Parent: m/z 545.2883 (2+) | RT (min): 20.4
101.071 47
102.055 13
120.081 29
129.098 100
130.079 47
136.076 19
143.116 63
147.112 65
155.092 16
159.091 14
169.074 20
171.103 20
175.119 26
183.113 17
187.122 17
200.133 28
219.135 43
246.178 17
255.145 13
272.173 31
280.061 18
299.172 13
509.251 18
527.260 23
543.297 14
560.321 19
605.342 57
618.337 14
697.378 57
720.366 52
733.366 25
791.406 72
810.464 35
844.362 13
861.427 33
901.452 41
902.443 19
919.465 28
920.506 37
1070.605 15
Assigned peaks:
- imm Q, 101.07
- imm Y, 136.08
- a2, 143.12
- y1, 175.12
- y2-NH3, 255.15
- y2, 272.17
- b3, 299.17
- y5, 605.34
- y6, 720.37
- y7, 791.41
- y8-H2O, 901.45
- y8-NH3, 902.44
- y8, 919.47
Peptide candidates:
#1 GIQADGYIPR (prob. 0.99)
Modified residues: none | Chemical formula: C48H76N14O15 | Calculated mass: 1088.5615 Da | Precursor mass error: +0.5 ppm | Intensity explained: 39% | Specificity: one end was not made by the enzyme | Residues the ladder does not order: G1-I2, G6-I8

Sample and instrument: Proteins were proteolysed with trypsin.